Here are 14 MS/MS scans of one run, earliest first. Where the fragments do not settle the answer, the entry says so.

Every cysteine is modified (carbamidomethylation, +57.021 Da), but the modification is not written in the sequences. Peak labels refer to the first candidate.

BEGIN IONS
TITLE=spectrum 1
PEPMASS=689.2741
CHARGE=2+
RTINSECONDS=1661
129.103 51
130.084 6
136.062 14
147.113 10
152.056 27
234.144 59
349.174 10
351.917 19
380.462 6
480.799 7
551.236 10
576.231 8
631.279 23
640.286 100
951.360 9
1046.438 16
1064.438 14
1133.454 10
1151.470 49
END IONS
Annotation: 147.113 [y(1)]; 234.144 [y(2)]; 349.174 [y(3)]; 551.236 [y(5)]; 129.103 [y(1)-H2O]; 130.084 [y(1)-NH3]; 951.360 [y(9)-H3PO4]; 1064.438 [y(10)-H3PO4]; 1151.470 [y(11)-H3PO4]; 576.231 [y(11)-H3PO4²⁺]; 1046.438 [b(10)-H3PO4]; 1133.454 [b(11)-H3PO4]; 640.286 [p-H3PO4²⁺]
Best match: KSLS[Phospho]DSESDDSK
Assignment confidence: toss-up, 45%
Runners-up: KSLSDS[Phospho]ESDDSK (toss-up, 40%); KSLSDSES[Phospho]DDSK (long shot, 10%)
The doubt is over which residue is modified.

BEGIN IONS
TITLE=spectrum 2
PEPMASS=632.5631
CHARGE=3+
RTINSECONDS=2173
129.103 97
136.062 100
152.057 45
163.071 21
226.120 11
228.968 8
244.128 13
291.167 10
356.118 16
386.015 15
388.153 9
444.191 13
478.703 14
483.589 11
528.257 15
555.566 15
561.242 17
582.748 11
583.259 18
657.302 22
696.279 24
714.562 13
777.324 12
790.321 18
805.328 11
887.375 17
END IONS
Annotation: 163.071 [y(2)]; 291.167 [y(3)]; 528.257 [b(4)]; 657.302 [b(5)]; 790.321 [y(8)-H3PO4]; 887.375 [y(9)-H3PO4]; 444.191 [y(9)-H3PO4²⁺]
Best match: KFDHESS[Phospho]PGT[Phospho]DEDKSG
Assignment confidence: toss-up, 55%
Runners-up: KFDHES[Phospho]SPGT[Phospho]DEDKSG (long shot, 25%); none of these (long shot, 20%)
The doubt is over which residue is modified.

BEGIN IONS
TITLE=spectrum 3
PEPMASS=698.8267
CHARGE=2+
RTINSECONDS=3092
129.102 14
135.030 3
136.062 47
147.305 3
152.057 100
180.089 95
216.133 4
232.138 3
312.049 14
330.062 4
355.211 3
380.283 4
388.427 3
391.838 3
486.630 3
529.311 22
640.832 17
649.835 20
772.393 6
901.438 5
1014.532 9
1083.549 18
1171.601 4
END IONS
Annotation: 232.138 [y(2)]; 529.311 [y(5)]; 772.393 [y(7)]; 901.438 [y(8)]; 1014.532 [y(9)]; 216.133 [b(2)]; 1083.549 [y(10)-H3PO4]; 649.835 [p-H3PO4²⁺]
Best match: KSS[Phospho]LENEPSLGR
Assignment confidence: near certain, 98%

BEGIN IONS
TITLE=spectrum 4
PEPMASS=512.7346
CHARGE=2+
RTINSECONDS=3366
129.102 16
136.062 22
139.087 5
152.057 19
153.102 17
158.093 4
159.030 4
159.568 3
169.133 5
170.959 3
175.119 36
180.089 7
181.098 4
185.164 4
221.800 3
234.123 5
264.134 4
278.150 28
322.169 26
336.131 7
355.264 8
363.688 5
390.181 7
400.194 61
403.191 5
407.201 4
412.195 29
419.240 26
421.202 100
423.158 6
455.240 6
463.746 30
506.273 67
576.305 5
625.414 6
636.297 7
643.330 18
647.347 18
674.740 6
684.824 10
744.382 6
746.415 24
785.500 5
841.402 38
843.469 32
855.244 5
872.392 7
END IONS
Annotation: 175.119 [y(1)]; 419.240 [y(3)]; 506.273 [y(4)]; 643.330 [y(5)]; 322.169 [y(5)²⁺]; 744.382 [y(6)]; 158.093 [y(1)-NH3]; 363.688 [y(6)-H2O²⁺]; 407.201 [y(7)-H3PO4²⁺]; 463.746 [p-H3PO4²⁺]
Best match: LS[Phospho]THSPFR
Assignment confidence: very likely, 85%
Runners-up: LST[Phospho]HSPFR (long shot, 15%)
The doubt is over which residue is modified.

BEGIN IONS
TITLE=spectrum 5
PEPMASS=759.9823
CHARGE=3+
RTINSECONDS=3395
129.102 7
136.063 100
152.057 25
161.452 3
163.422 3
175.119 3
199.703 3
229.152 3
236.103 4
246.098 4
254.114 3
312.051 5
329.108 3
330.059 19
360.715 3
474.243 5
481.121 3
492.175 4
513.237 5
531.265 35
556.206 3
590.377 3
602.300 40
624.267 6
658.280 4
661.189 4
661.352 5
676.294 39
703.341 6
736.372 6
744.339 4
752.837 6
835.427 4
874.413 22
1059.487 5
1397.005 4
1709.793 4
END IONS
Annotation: 175.119 [y(1)]; 474.243 [y(6)]; 531.265 [y(7)]; 602.300 [y(8)]; 703.341 [y(9)]; 874.413 [y(11)]; 1059.487 [y(14)]; 752.837 [y(19)²⁺]; 661.189 [b(6)]; 676.294 [b(7)-H3PO4]
Best match: AYS[Phospho]GSDLPSSSSGGANGTAGGGGGAR
Assignment confidence: toss-up, 45%
Runners-up: AYSGS[Phospho]DLPSSSSGGANGTAGGGGGAR (toss-up, 40%); none of these (long shot, 15%)
The doubt is over which residue is modified.

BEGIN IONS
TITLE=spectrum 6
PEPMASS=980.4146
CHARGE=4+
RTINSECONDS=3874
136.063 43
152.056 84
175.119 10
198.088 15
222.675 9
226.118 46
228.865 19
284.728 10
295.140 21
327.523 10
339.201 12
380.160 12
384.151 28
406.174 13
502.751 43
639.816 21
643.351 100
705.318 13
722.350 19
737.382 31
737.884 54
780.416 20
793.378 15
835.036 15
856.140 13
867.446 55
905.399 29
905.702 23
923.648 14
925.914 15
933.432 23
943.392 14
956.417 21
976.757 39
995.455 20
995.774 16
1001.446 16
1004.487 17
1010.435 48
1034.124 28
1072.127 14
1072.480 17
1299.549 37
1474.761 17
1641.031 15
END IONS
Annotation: 175.119 [y(1)]; 643.351 [y(6)]; 780.416 [y(7)]; 867.446 [y(8)]; 1004.487 [y(9)]; 502.751 [y(9)²⁺]; 737.382 [y(14)²⁺]; 1299.549 [y(23)²⁺]; 384.151 [b(4)-H3PO4]; 722.350 [b(7)-H3PO4]; 793.378 [b(8)-H3PO4]; 339.201 [PQI internal]; 737.884 [y(14)²⁺ iso1]
Best match: ADQS[Phospho]PQIATTLDDCQQSDHSS[Phospho]PVSSVHSHPGQSVR
Assignment confidence: toss-up, 50%
Runners-up: ADQS[Phospho]PQIATTLDDCQQS[Phospho]DHSSPVSSVHSHPGQSVR (long shot, 15%); ADQS[Phospho]PQIATTLDDCQQSDHS[Phospho]SPVSSVHSHPGQSVR (long shot, 15%); none of these (long shot, 20%)
The doubt is over which residue is modified.

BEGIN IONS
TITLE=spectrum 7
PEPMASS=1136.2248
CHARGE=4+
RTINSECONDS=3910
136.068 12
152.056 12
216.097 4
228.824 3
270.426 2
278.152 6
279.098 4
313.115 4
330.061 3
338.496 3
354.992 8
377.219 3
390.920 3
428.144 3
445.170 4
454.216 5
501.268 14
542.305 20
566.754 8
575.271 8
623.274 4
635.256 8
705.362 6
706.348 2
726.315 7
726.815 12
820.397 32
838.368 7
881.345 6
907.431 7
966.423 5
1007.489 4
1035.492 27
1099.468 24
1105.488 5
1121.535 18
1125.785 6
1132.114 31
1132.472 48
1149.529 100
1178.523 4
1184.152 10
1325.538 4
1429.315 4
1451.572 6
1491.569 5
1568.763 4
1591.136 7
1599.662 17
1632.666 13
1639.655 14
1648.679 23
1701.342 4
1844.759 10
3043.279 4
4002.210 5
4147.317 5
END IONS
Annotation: 278.152 [y(2)]; 623.274 [y(5)]; 838.368 [y(7)]; 966.423 [y(8)]; 1325.538 [y(11)]; 1632.666 [y(14)]; 1844.759 [y(16)]; 1648.679 [y(28)²⁺]; 542.305 [b(5)]; 705.362 [b(6)]; 820.397 [b(7)]; 907.431 [b(8)]; 454.216 [b(8)²⁺]; 1035.492 [b(9)]; 1149.529 [b(10)]; 575.271 [b(10)²⁺]; 1491.569 [y(25)-NH3²⁺]; 1591.136 [y(27)-H2O²⁺]; 1599.662 [y(28)-H3PO4²⁺]; 1639.655 [y(28)-H2O²⁺]; 566.754 [b(10)-NH3²⁺]; 1007.489 [a(9)]; 1121.535 [a(10)]; 216.097 [QS internal]; 279.098 [YD internal]; 445.170 [DSQN internal]
Best match: RQSGLYDSQNPPTVNNCAQDRES[Phospho]PDGSYTEEQSQESEMK
Assignment confidence: likely, 75%
Runners-up: RQSGLYDSQNPPT[Phospho]VNNCAQDRESPDGSYTEEQSQESEMK (long shot, 10%); none of these (long shot, 15%)
The doubt is over which residue is modified.

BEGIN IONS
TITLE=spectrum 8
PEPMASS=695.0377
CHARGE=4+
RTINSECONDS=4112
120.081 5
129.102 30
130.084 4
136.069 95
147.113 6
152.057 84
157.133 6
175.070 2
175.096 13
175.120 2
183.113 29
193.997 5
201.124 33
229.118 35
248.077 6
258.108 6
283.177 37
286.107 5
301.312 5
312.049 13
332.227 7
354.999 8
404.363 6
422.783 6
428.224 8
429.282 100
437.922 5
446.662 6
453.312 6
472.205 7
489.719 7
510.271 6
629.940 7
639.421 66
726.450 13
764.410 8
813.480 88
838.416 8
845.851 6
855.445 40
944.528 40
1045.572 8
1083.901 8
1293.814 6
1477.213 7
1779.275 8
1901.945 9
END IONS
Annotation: 147.113 [y(1)]; 332.227 [y(3)]; 429.282 [y(4)]; 639.421 [y(6)]; 726.450 [y(7)]; 813.480 [y(8)]; 944.528 [y(9)]; 1045.572 [y(10)]; 229.118 [b(2)]; 129.102 [y(1)-H2O]; 130.084 [y(1)-NH3]; 201.124 [a(2)]; 175.070 [SS internal]; 283.177 [PGK internal]
Best match: LDSSEMDHS[Phospho]ENEDYTMSSPLPGKK
Assignment confidence: long shot, 30%
Runners-up: LDSS[Phospho]EMDHSENEDYTMSSPLPGKK (long shot, 30%); LDS[Phospho]SEMDHSENEDYTMSSPLPGKK (long shot, 25%); none of these (long shot, 15%)
The doubt is over which residue is modified.

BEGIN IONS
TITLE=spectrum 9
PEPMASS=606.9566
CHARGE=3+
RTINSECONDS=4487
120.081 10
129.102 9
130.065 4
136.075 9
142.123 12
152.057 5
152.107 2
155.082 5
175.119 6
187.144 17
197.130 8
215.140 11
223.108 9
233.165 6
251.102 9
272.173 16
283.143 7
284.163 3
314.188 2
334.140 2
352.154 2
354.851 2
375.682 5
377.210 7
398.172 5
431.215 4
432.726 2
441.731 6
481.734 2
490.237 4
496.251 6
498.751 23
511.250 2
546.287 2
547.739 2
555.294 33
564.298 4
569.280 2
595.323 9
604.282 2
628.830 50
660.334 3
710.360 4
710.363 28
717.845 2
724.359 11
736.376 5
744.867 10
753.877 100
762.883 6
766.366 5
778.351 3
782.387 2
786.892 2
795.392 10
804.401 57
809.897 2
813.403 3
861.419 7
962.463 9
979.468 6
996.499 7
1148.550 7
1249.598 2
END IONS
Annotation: 175.119 [y(1)]; 272.173 [y(2)]; 314.188 [y(5)²⁺]; 547.739 [y(9)²⁺]; 604.282 [y(10)²⁺]; 215.140 [b(2)]; 377.210 [y(7)-H3PO4²⁺]; 441.731 [y(8)-H3PO4²⁺]; 996.499 [y(9)-H3PO4]; 498.751 [y(9)-H3PO4²⁺]; 555.294 [y(10)-H3PO4²⁺]; 628.830 [y(11)-H3PO4²⁺]; 710.360 [y(12)-H3PO4²⁺]; 753.877 [y(13)-H3PO4²⁺]; 804.401 [y(14)-H3PO4²⁺]; 197.130 [b(2)-H2O]; 284.163 [b(3)-H2O]; 187.144 [a(2)]; 223.108 [SY-CO internal]; 251.102 [SY internal]; 398.172 [SYF internal]; 120.081 [imm(F)]; 136.075 [imm(Y)]
Best match: ITSYFLNEGS[Phospho]QARPR
Assignment confidence: near certain, 99%

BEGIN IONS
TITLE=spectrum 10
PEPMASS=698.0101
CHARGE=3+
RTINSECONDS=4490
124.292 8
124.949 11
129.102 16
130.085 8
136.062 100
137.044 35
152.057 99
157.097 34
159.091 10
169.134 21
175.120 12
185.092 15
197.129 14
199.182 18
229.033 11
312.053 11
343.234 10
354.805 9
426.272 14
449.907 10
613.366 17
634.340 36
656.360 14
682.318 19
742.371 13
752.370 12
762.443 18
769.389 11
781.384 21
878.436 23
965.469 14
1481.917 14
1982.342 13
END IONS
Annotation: 343.234 [y(3)]; 682.318 [y(6)]; 781.384 [y(7)]; 878.436 [y(8)]; 965.469 [y(9)]; 185.092 [b(2)]; 129.102 [y(1)-H2O]; 130.085 [y(1)-NH3]; 426.272 [y(4)-H3PO4]; 157.097 [a(2)]
Best match: SPSGPVKS[Phospho]PPLSPVGTT[Phospho]PVK
Assignment confidence: likely, 65%
Runners-up: SPS[Phospho]GPVKSPPLSPVGTT[Phospho]PVK (long shot, 15%); none of these (long shot, 20%)
The doubt is over which residue is modified.

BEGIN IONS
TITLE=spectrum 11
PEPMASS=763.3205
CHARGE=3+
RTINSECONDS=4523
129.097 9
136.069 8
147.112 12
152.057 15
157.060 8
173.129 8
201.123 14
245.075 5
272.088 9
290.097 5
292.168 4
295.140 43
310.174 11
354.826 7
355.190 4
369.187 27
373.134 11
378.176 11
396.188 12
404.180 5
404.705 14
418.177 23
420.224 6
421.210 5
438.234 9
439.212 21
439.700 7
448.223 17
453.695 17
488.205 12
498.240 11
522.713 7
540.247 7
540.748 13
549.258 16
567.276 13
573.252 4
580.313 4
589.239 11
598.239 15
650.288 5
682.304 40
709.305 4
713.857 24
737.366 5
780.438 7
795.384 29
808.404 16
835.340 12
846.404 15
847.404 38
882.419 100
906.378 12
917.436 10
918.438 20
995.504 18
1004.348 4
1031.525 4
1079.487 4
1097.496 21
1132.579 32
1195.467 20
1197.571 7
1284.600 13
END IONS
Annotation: 147.112 [y(1)]; 310.174 [y(2)]; 438.234 [y(3)]; 567.276 [y(4)]; 682.304 [y(5)]; 795.384 [y(6)]; 882.419 [y(7)]; 995.504 [y(8)]; 1197.571 [y(10)]; 1284.600 [y(11)]; 709.305 [b(6)]; 1004.348 [b(9)]; 292.168 [y(2)-H2O]; 420.224 [y(3)-H2O]; 421.210 [y(3)-NH3]; 549.258 [y(4)-H2O]; 498.240 [b(5)-H3PO4]; 290.097 [b(5)-NH3²⁺]; 835.340 [b(8)-H3PO4]; 418.177 [b(8)-H3PO4²⁺]; 906.378 [b(9)-H3PO4]; 453.695 [b(9)-H3PO4²⁺]; 1195.467 [b(12)-H3PO4]; 598.239 [b(12)-H3PO4²⁺]; 173.129 [IS-CO internal]; 201.123 [IS internal]; 245.075 [DE internal]; 373.134 [DEQ internal]
Best match: RTGS[Phospho]NIS[Phospho]GASSDISLDEQYK
Assignment confidence: likely, 75%
Runners-up: RT[Phospho]GSNIS[Phospho]GASSDISLDEQYK (long shot, 25%)
The doubt is over which residue is modified.

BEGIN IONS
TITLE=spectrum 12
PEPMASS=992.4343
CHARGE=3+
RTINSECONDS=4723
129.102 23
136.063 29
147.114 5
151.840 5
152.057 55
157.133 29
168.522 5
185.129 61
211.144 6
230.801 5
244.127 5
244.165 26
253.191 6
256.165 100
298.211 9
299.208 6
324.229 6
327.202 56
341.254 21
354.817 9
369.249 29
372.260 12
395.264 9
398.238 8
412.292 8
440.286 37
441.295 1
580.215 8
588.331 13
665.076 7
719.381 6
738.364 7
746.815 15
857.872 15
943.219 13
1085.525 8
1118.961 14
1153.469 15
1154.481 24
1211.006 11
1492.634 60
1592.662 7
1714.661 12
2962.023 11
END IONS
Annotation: 147.114 [y(1)]; 244.165 [y(2)]; 372.260 [y(3)]; 588.331 [y(5)]; 719.381 [y(6)]; 1492.634 [y(12)]; 746.815 [y(12)²⁺]; 185.129 [b(2)]; 256.165 [b(3)]; 369.249 [b(4)]; 440.286 [b(5)]; 129.102 [y(1)-H2O]; 157.133 [a(2)]; 341.254 [a(4)]; 412.292 [a(5)]; 298.211 [LAL internal]; 327.202 [AALA internal]
Best match: LAALALASSENSSST[Phospho]PEECEEMSEKPK
Assignment confidence: long shot, 20%
Runners-up: LAALALAS[Phospho]SENSSSTPEECEEMSEKPK (long shot, 15%); LAALALASSENSS[Phospho]STPEECEEMSEKPK (long shot, 15%); LAALALASSENS[Phospho]SSTPEECEEMSEKPK (long shot, 15%); none of these (long shot, 35%)
The doubt is over which residue is modified.

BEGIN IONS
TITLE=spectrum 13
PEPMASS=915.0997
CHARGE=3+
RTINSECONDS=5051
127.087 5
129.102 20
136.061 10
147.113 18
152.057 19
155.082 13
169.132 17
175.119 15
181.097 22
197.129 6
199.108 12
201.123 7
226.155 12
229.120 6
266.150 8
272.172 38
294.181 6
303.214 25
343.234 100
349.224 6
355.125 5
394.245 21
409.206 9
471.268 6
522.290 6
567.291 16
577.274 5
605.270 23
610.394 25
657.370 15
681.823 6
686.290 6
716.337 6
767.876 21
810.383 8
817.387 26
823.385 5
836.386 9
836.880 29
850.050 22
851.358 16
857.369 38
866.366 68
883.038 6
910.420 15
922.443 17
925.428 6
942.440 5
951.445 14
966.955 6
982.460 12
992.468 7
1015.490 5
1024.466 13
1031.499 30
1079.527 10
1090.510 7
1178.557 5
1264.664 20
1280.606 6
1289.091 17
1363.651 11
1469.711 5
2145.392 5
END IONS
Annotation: 147.113 [y(1)]; 343.234 [y(3)]; 610.394 [y(6)]; 1178.557 [y(10)]; 681.823 [y(12)²⁺]; 226.155 [b(2)]; 394.245 [b(4)]; 1079.527 [b(10)]; 129.102 [y(1)-H2O]; 1264.664 [y(12)-H3PO4]; 716.337 [y(13)-H2O²⁺]; 657.370 [b(7)-H3PO4]; 1363.651 [b(13)-H2O]; 266.150 [PPA internal]; 686.290 [PPS[Phospho]PVQ internal]
Best match: KPPAPPS[Phospho]PVQSQSPSTNWS[Phospho]PAVPVK
Assignment confidence: likely, 65%
Runners-up: KPPAPPSPVQSQS[Phospho]PSTNWS[Phospho]PAVPVK (long shot, 10%); KPPAPPS[Phospho]PVQSQSPST[Phospho]NWSPAVPVK (long shot, 10%); none of these (long shot, 15%)
The doubt is over which residue is modified.

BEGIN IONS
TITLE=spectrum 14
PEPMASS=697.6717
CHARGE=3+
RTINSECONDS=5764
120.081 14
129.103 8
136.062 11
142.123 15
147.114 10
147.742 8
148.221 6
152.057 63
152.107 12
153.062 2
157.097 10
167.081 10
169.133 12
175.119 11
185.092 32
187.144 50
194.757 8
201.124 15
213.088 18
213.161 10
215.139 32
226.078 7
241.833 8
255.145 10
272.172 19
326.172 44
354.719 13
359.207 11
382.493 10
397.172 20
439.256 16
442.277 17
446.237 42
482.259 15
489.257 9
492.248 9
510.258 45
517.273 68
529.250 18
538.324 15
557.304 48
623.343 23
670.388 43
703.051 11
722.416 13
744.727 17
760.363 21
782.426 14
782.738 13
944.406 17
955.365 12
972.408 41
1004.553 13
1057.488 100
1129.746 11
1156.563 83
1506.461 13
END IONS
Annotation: 175.119 [y(1)]; 272.172 [y(2)]; 359.207 [y(3)]; 446.237 [y(4)]; 517.273 [y(5)]; 760.363 [y(7)]; 215.139 [b(2)]; 255.145 [y(2)-NH3]; 944.406 [y(9)-H3PO4]; 1057.488 [y(10)-H3PO4]; 529.250 [y(10)-H3PO4²⁺]; 1156.563 [y(11)-H3PO4]; 187.144 [a(2)]; 326.172 [PDI internal]; 397.172 [PSPD internal]; 439.256 [PDII internal]; 510.258 [PSPDI internal]; 538.324 [PDIIV internal]; 623.343 [PSPDII internal]
Best match: LTPSPDIIVLS[Phospho]DNEASSPR
Assignment confidence: near certain, 99%

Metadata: The sample originates from Homo sapiens. The study asks how bone marrow adipocytes change the signalling of acute lymphoblastic leukaemia cells. Nalm-6 cells were co-cultured with 3T3-L1 adipocytes or pre-adipocytes for 24 or 72 h, then profiled by label-free phosphoproteomics. There were two biological replicates per condition, each injected twice. Recorded for this sample: strain: Nalm-6; material: leukaemia cells isolated from co-culture; health: acute lymphoblastic leukaemia; medium: RPMI 1640 with 10% FBS; extract: phosphopeptides (TiO2 enrichment). Proteins were proteolysed with trypsin. Tandem mass spectra were obtained on Q Exactive.